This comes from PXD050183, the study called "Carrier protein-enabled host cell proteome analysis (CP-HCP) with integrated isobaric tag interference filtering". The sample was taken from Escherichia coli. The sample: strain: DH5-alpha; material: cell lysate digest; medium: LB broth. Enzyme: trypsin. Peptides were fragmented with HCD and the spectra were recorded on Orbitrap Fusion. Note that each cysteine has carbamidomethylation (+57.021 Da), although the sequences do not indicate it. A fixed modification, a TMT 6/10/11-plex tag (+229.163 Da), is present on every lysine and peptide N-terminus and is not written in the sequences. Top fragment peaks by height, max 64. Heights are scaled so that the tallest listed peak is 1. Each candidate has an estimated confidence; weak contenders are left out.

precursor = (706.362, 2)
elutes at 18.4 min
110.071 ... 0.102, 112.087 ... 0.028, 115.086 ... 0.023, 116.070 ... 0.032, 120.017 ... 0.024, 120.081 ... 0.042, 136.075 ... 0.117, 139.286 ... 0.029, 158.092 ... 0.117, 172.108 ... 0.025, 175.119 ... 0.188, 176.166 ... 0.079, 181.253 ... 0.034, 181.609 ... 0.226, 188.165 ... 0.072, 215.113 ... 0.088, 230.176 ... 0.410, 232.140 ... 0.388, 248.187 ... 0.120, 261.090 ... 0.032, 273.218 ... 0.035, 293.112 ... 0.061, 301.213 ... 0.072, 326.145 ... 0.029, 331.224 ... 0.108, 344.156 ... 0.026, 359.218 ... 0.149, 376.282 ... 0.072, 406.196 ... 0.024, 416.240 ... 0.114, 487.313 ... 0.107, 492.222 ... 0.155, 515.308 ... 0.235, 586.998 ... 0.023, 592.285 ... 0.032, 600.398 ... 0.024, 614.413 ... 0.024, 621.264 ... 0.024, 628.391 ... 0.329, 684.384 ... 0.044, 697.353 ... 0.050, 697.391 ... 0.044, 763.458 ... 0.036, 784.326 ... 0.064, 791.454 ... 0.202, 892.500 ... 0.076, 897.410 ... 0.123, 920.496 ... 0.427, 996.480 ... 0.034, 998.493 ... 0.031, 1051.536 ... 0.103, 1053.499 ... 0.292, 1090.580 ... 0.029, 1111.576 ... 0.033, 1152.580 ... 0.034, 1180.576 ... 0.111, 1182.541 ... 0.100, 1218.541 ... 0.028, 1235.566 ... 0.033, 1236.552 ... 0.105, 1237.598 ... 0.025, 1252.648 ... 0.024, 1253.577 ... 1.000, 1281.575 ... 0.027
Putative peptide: EGVLYEMEGR
ID confidence: very high, 99%
Chemical formula: C58[13C]4H99N14[15N]O20S; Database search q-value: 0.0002; Species: Escherichia coli; Observed mass: 1410.709 Da
Marked peaks:
m/z 175.12: y1+ +R
m/z 232.14: y2+ +G
m/z 492.22: y4+ +ME
m/z 621.26: y5+ +E
m/z 784.33: y6+ +Y
m/z 897.41: y7+ +L
m/z 996.48: y8+ +V
m/z 1053.50: y9+ +G
m/z 359.22: b1+ +E
m/z 416.24: b2+ +G
m/z 515.31: b3+ +V
m/z 628.39: b4+ +L
m/z 791.45: b5+ +Y
m/z 920.50: b6+ +E
m/z 1051.54: b7+ +M
m/z 1180.58: b8+ +E
m/z 1237.60: b9+ +G
m/z 158.09: y1-NH3+
m/z 215.11: y2-NH3+
m/z 344.16: y3-NH3+
m/z 331.22: a1+
m/z 487.31: a3+
m/z 763.46: a5+
m/z 892.50: a6+
m/z 1152.58: a8+
m/z 697.35: parent-H2O++
m/z 261.09: int EM
m/z 293.11: int YE
m/z 406.20: int LYE
m/z 112.09: immonium R-NH3
m/z 136.08: immonium Y